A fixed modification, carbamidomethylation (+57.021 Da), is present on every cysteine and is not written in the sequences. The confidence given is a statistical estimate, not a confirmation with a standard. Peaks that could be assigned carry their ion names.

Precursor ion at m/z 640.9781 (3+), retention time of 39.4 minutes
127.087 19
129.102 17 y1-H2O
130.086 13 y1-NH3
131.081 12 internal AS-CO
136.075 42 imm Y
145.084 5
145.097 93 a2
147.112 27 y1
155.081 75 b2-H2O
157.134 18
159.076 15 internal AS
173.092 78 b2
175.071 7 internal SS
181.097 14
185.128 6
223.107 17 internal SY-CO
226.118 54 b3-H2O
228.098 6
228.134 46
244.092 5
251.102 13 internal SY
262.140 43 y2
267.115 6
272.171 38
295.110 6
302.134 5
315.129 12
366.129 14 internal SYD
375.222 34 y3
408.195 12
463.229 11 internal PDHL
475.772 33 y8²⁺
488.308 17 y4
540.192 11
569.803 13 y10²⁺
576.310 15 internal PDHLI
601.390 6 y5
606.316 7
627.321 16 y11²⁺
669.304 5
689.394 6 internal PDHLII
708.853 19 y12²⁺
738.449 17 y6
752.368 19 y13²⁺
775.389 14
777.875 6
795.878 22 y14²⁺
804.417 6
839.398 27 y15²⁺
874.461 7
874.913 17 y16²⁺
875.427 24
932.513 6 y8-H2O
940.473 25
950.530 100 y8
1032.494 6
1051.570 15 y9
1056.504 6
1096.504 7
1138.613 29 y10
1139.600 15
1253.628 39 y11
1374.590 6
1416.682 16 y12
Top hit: ATASSSYDSTPDHLIIDK (99%)
Calculated mass: 1919.9113 Da; Intensity explained: 74%; Backbone bonds with an ion: 15 of 17; Observed mass: 1919.912 Da

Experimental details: Proteins were cut into peptides with trypsin. Method used for fragmentation: HCD.